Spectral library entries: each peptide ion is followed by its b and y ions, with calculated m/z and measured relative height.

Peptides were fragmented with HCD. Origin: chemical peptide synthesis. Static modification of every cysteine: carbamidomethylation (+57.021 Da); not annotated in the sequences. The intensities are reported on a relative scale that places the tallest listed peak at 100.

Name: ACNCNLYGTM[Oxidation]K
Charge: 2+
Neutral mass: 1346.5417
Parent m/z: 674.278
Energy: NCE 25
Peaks
[147.11] 8 y1,
[232.08] 63 b2,
[294.15] 12 y2,
[346.12] 7 b3,
[395.20] 9 y3,
[452.22] 68 y4,
[506.15] 10 b4,
[558.74] 23 y9++,
[615.28] 60 y5,
[620.19] 7 b5,
[638.76] 35 y10++,
[728.36] 17 y6,
[733.28] 18 b6,
[842.41] 26 y7,
[896.34] 8 b7,
[953.36] 3 b8,
[1002.44] 34 y8,
[1054.41] 2 b9,
[1116.48] 100 y9
//

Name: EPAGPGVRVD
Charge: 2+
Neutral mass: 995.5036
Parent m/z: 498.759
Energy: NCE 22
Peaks
[134.04] 18 y1,
[227.10] 3 b2,
[233.11] 22 y2,
[298.14] 3 b3,
[321.68] 100 y6++,
[350.19] 46 y7++,
[355.16] 4 b4,
[385.71] 73 y8++,
[389.21] 95 y3,
[432.24] 4 b9++,
[434.24] 12 y9++,
[488.28] 21 y4,
[545.30] 24 y5,
[642.36] 95 y6,
[699.38] 46 y7,
[770.42] 29 y8
//

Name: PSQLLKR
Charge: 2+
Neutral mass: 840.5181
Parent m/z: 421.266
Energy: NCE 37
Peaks
[175.12] 58 y1,
[185.09] 13 b2,
[303.21] 12 y2,
[313.15] 10 b3,
[372.74] 3 y6++,
[416.30] 19 y3,
[529.38] 36 y4,
[657.44] 39 y5,
[744.47] 100 y6
//

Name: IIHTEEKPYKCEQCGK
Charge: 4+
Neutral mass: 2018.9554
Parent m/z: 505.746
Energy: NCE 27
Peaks
[227.18] 6 b2,
[364.16] 1 y3,
[364.23] 4 b3,
[390.51] 8 y9+++,
[426.23] 2 b7++,
[455.20] 1 y7++,
[476.22] 4 y11+++,
[492.22] 1 y4,
[536.73] 2 y8++,
[552.92] 11 y13+++,
[585.26] 30 y9++,
[594.32] 4 b5,
[598.60] 100 y14+++,
[621.27] 1 y5,
[625.29] 2 b15+++,
[636.30] 20 y15+++,
[649.30] 2 y10++,
[713.83] 1 y11++,
[723.37] 4 b6,
[778.35] 2 y12++,
[781.30] 2 y6,
[828.87] 8 y13++
//

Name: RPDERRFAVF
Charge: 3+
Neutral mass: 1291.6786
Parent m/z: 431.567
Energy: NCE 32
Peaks
[166.09] 15 y1,
[265.15] 2 y2,
[369.19] 49 b3,
[398.23] 9 y6++,
[462.76] 100 y7++,
[498.23] 2 b4,
[514.77] 2 b8++,
[520.27] 3 y8++,
[564.31] 1 b9++,
[568.80] 11 y9++
//

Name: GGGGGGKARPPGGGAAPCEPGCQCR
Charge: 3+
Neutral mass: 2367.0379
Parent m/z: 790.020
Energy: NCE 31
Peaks
[175.12] 3 y1,
[229.09] 4 b4,
[286.11] 4 b5,
[335.15] 2 y2,
[389.16] 20 y6++,
[463.21] 3 y3,
[471.23] 3 b7,
[475.25] 3 b12++,
[532.27] 7 b14++,
[542.27] 4 b8,
[567.79] 28 b15++,
[582.22] 50 y9++,
[603.31] 47 b16++,
[617.74] 6 y10++,
[651.84] 3 b17++,
[680.26] 9 y5,
[698.37] 10 b9,
[731.85] 5 b18++,
[777.31] 100 y6,
[796.37] 15 b19++,
[835.85] 8 y16++,
[906.36] 18 y7,
[913.90] 7 y17++,
[949.41] 19 y18++,
[1013.46] 4 y19++,
[1041.97] 6 y20++,
[1063.54] 3 b14,
[1066.39] 18 y8,
[1070.48] 8 y21++,
[1098.99] 5 y22++,
[1134.58] 9 b15,
[1163.44] 63 y9,
[1205.61] 40 b16,
[1234.48] 4 y10
//

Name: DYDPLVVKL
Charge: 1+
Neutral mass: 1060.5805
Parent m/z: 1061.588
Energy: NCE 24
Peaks
[260.20] 5 y2,
[359.27] 9 y3,
[394.12] 1 b3,
[458.33] 6 y4,
[491.18] 3 b4,
[604.26] 16 b5,
[668.47] 100 y6,
[703.33] 60 b6,
[783.50] 3 y7,
[802.40] 70 b7,
[930.49] 4 b8,
[946.56] 9 y8
//

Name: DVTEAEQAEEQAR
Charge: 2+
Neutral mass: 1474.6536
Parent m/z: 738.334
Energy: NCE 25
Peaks
[175.12] 19 y1,
[215.10] 54 b2,
[246.16] 26 y2,
[316.15] 37 b3,
[374.21] 28 y3,
[416.20] 3 y7++,
[445.19] 33 b4,
[480.72] 2 y8++,
[503.26] 48 y4,
[516.23] 47 b5,
[580.76] 8 y10++,
[631.29] 73 y11++,
[632.30] 69 y5,
[645.27] 28 b6,
[703.34] 100 y6,
[773.33] 12 b7,
[831.40] 82 y7,
[844.37] 20 b8,
[960.44] 99 y8,
[973.41] 8 b9,
[1031.48] 95 y9,
[1102.45] 3 b10,
[1160.52] 35 y10,
[1230.51] 2 b11,
[1261.57] 25 y11,
[1301.55] 3 b12
//

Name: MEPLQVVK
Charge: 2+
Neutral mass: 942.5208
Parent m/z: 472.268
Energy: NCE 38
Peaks
[147.11] 57 y1,
[246.18] 43 y2,
[261.09] 53 b2,
[342.23] 60 y6++,
[345.25] 43 y3,
[473.31] 47 y4,
[586.39] 57 y5,
[683.45] 100 y6,
[812.49] 3 y7
//